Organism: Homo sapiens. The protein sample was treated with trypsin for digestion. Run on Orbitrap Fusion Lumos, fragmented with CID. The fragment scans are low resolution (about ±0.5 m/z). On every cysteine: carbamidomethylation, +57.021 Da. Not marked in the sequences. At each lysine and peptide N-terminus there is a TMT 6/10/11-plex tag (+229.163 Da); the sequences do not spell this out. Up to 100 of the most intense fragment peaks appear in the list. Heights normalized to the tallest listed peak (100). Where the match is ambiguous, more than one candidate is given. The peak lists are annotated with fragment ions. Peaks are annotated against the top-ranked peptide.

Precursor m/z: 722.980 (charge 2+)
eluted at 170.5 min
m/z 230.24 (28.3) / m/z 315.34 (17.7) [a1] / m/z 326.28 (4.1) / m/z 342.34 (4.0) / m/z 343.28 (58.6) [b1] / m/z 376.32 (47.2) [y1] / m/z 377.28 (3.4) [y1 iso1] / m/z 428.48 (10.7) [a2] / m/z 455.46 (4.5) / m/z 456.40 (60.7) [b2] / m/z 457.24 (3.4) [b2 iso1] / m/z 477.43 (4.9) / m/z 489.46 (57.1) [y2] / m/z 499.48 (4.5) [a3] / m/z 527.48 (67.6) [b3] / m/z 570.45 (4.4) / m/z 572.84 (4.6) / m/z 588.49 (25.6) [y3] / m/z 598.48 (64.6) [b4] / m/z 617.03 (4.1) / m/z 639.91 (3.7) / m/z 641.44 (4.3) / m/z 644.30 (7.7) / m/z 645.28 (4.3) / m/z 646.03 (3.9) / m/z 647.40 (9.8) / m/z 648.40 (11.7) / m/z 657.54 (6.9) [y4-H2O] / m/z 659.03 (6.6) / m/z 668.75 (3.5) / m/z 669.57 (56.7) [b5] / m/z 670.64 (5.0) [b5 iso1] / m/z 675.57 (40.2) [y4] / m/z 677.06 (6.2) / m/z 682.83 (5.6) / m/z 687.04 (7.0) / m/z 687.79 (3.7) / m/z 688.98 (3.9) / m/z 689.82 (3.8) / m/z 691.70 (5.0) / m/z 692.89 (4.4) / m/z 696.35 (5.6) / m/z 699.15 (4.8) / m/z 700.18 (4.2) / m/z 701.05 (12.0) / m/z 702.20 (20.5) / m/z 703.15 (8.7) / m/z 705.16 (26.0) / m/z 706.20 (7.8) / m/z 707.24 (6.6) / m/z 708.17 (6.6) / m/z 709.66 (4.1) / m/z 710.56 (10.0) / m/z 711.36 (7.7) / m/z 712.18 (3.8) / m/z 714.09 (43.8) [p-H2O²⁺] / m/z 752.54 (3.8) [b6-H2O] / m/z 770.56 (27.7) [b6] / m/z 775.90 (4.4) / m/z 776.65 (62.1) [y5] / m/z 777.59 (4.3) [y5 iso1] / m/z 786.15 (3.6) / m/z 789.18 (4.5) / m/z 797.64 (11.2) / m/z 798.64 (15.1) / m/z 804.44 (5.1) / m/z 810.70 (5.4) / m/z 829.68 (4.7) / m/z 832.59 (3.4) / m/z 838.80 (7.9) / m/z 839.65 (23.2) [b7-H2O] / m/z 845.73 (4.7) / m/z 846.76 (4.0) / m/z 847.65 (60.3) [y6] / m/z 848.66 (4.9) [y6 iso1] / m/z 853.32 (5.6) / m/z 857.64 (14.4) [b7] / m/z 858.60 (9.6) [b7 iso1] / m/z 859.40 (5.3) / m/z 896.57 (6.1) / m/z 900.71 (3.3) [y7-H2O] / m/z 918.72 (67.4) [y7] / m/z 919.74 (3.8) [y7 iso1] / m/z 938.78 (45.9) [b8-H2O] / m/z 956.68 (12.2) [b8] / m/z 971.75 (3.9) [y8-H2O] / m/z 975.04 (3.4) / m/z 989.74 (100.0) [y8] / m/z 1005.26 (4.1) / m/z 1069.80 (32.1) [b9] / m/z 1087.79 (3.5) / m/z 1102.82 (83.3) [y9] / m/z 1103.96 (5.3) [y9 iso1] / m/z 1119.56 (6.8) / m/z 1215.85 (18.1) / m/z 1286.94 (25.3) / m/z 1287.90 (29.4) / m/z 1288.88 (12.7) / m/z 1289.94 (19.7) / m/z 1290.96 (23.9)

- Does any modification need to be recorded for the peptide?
  No modification to report.

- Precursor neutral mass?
  1443.945 Da, where the mass equals 2 times (m/z − 1.00728).

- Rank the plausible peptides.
  LIAAATSVLK (99%)

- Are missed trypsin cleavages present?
  Zero.